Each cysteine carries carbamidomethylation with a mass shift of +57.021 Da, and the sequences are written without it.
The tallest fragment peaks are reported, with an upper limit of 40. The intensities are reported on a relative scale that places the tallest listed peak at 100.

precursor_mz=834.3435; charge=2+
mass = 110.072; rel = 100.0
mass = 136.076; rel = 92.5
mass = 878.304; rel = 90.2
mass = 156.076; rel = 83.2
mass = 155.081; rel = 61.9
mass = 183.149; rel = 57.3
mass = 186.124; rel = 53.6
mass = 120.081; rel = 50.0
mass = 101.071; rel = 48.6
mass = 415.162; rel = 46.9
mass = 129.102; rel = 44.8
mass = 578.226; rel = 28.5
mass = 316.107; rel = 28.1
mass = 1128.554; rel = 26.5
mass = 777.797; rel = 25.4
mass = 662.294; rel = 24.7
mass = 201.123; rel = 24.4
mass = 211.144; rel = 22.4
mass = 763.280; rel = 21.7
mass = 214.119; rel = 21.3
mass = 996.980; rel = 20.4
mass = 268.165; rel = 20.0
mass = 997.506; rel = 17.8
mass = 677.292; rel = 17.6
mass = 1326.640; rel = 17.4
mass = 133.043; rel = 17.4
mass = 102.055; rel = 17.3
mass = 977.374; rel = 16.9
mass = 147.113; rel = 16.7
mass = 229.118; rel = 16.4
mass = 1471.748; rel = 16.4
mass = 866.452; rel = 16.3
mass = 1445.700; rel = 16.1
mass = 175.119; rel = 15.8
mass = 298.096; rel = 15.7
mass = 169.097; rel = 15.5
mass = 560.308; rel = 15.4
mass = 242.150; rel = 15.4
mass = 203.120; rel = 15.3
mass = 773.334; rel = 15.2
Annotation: y1 +H = 156.076; y2 +C = 316.107; y6 = 763.280; y7 +D = 878.304; y8 +V = 977.374; y13(2+) = 777.797; b2 +LP = 211.144; b3 +G = 268.165; y2-H2O = 298.096; a2 = 183.149; internal-PG = 155.081; internal-PGME = 415.162; internal-PGMEY = 578.226; internal-PGMEYV = 677.292; imm(Q) = 101.071; imm(E) = 102.055; imm(H) = 110.072; imm(F) = 120.081; imm(C(cam)) = 133.043; imm(Y) = 136.076
Peptide matches:
  LPGMEYVDGDFQCH (very strong, 99%)
Modifications: only the fixed ones
Error: -1.9 ppm
Intensity explained: 67%
Cleavages seen: 8 of 13
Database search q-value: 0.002
Taxon: Homo sapiens
Observed mass: 1666.672 Da
Order taken from the database: M4-Y6, G9-Q12

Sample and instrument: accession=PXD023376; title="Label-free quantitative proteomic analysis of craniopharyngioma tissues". The specimen is from Homo sapiens. Digest: trypsin. Tandem mass spectra were obtained on Q Exactive Plus by means of HCD fragmentation.